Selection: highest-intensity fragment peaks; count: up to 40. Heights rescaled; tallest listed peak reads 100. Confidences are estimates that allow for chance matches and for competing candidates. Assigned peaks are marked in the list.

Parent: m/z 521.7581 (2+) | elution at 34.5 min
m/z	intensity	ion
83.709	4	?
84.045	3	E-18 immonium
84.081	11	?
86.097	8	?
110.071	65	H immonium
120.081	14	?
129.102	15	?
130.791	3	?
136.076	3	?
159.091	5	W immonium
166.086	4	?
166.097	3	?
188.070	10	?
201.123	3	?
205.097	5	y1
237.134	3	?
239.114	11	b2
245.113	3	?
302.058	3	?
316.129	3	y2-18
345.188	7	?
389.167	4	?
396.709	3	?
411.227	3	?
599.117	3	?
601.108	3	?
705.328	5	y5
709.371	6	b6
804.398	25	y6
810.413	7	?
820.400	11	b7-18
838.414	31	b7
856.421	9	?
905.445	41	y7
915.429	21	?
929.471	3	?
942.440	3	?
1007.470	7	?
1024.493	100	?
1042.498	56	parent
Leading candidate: HTVRSQEW, 99%
PTMs: none
Precursor mass error: +2.4 ppm
Matched intensity: 51%
Bond coverage: 5 of 7
Taxon: Homo sapiens
Neutral mass: 1041.502 Da

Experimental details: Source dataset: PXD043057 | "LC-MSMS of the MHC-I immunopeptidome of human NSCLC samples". In terms of species, the sample is from Homo sapiens. Recorded for this sample: material: lung tumor tissue; clinical group: non-small cell lung carcinoma; extract: MHC class I immunoprecipitation (W6/32), eluted peptides. Undigested sample; no protease applied. Analysis was carried out on orbitrap.